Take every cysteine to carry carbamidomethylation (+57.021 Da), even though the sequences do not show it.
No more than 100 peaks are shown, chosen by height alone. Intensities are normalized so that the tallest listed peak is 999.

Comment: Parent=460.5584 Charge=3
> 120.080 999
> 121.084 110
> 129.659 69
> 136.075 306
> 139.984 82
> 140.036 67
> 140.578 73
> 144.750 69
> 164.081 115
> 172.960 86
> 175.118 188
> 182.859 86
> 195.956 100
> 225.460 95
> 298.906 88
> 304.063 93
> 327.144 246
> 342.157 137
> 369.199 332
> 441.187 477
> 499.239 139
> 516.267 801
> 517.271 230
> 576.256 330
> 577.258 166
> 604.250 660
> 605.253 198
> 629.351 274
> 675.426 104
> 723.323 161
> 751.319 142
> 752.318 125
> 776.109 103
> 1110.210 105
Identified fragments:
ion	m/z
y1+ +R	175.118
y3+ +GH	369.199
y4+ +F	516.267
y5+ +I	629.351
b1+ +(+26)-H	164.081
b2+ +Y	327.144
b3+ +N	441.187
b4+ +Y	604.250
b5+ +F	751.319
y4-NH3+	499.239
a4+	576.256
a5+	723.323
internal FGH	342.157
Imm-F	120.080
Imm-Y	136.075
Imm-F 13C	121.084
y4+ 13C	517.271
a4+ 13C	577.258
b4+ 13C	605.253
b5+ 13C	752.318
Leading candidate: (+26)-HYNYFIFGHR
Estimated confidence: 90%
Also possible: none
Modified residues: an acetaldehyde adduct on the N-terminus | Error: -2.7 ppm | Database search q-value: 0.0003 | Neutral mass: 1378.653 Da

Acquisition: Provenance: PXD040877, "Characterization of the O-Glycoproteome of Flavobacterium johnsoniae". Sample species: Flavobacterium johnsoniae UW101. Sample details: strain: UW101; extract: SDS-PAGE gel bands, trypsin digest. Protease for the digest: trypsin. Instrument for these spectra: Orbitrap Fusion Lumos.